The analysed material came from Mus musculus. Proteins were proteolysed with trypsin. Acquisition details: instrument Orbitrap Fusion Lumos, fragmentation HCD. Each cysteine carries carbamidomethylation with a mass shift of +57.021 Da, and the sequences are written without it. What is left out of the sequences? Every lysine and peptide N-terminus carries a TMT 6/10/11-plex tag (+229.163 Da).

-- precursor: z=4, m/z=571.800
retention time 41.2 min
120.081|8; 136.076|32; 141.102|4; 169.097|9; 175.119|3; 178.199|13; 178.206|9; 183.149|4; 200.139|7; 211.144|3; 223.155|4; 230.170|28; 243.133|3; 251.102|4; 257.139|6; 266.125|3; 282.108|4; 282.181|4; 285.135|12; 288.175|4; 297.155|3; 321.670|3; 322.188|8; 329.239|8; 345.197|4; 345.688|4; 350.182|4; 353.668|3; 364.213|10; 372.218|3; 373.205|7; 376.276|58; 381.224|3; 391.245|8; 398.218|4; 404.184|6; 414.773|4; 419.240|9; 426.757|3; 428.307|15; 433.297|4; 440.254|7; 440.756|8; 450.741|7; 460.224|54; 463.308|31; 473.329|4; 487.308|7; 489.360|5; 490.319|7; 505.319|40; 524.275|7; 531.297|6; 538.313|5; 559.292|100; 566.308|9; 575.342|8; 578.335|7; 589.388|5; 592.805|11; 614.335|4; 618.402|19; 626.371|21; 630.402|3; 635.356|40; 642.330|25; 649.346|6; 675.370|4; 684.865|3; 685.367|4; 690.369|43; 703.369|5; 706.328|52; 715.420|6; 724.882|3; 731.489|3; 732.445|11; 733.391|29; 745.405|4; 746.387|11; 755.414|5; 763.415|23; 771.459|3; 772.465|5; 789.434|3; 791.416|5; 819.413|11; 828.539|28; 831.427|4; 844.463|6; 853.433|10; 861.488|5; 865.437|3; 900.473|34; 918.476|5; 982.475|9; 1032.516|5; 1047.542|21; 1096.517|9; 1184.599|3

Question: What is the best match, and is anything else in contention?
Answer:
#1 DDVM[Oxidation]LPALHFHQGDSK (confidence 99%)

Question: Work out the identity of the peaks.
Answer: 120.081 [Imm-F], 141.102 [PA-CO internal], 169.097 [PA internal], 183.149 [LP-CO internal], 211.144 [LP internal], 223.155 [y2-H2O^2], 230.170 [cleaved tag], 257.139 [HF-CO internal], 266.125 [HQ internal], 282.181 [LPA internal], 285.135 [HF internal], 322.188 [ALH internal], 345.197 [b1], 373.205 [y5-H2O^2], 376.276 [y1], 398.218 [LHF internal], 419.240 [PALH internal], 450.741 [y6^2], 460.224 [b2], 463.308 [y2], 524.275 [y7^2], 531.297 [a3], 559.292 [b3], 566.308 [PALHF internal], 578.335 [y3], 592.805 [y8^2], 635.356 [y4], 642.330 [b4-CH4SO], 649.346 [y9^2], 684.865 [y10^2], 685.367 [y10^2 iso1], 703.369 [PALHFH internal], 706.328 [b4], 724.882 [y11-NH3^2], 733.391 [y11^2], 745.405 [y5-H2O], 746.387 [y5-NH3], 755.414 [b5-CH4SO], 763.415 [y5], 791.416 [a5], 819.413 [b5], 900.473 [y6], 1047.542 [y7], 1184.599 [y8]
Likely interfering peptide: VVM[Oxidation]DYENLEK, charge 3, m/z 571.98; its peaks: 428.307 [b2], 505.319 [y2], 575.342 [b3], 618.402 [y3], 690.369 [b4], 732.445 [y4], 853.433 [b5], 861.488 [y5], 982.475 [b6], 1096.517 [b7]